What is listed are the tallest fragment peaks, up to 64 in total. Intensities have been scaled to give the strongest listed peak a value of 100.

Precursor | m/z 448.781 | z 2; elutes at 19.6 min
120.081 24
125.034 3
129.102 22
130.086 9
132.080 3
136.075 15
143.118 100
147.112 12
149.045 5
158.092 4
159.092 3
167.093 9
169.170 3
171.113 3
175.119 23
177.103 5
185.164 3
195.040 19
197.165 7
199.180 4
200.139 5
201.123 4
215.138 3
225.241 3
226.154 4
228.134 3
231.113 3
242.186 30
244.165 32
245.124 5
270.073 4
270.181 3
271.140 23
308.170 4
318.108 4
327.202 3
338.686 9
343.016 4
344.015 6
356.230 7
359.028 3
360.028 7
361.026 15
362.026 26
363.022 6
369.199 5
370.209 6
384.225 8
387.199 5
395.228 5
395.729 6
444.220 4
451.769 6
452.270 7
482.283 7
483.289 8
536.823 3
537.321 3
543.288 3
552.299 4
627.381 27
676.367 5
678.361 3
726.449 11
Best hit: [+57.0215]-IVGVNIPK, fairly high, 90%
PTMs: carbamidomethylation on the N-terminus; Chemical formula: C41H73N11O11; Monoisotopic mass: 895.5491 Da; Intensity explained: 47%; Bonds covered: 5 of 7; Measured neutral mass: 895.547 Da; Order not fixed by the main ion series: V4-I6
Ion assignments: y1+ at 147.11; y2+ at 244.17; y6+ at 627.38; y7+ at 726.45; b1+ at 171.11; b2+ at 270.18; b3+ at 327.20; y1-H2O+ at 129.10; y1-NH3+ at 130.09; y2-H2O+ at 226.15; a1+ at 143.12; a2+ at 242.19; int GVN at 271.14; int VGVN at 370.21; int GVNI at 384.23

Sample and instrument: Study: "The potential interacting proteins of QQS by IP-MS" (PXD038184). The sample material stems from Arabidopsis thaliana. The study looks for proteins that interact with QQS during Arabidopsis pollen development. Anther proteins from wild type and from plants overexpressing tagged QQS (35S:QQS-Flag or 35S:QQS-GFP) at flower stages 12-15 were immunoprecipitated with anti-Flag or GFP-Trap beads and analysed by mass spectrometry. The sample: material: anthers; time: flower stage 12-15; extract: immunoprecipitate. Peptides were produced with trypsin as the protease. How were the spectra acquired? On LTQ, using HCD.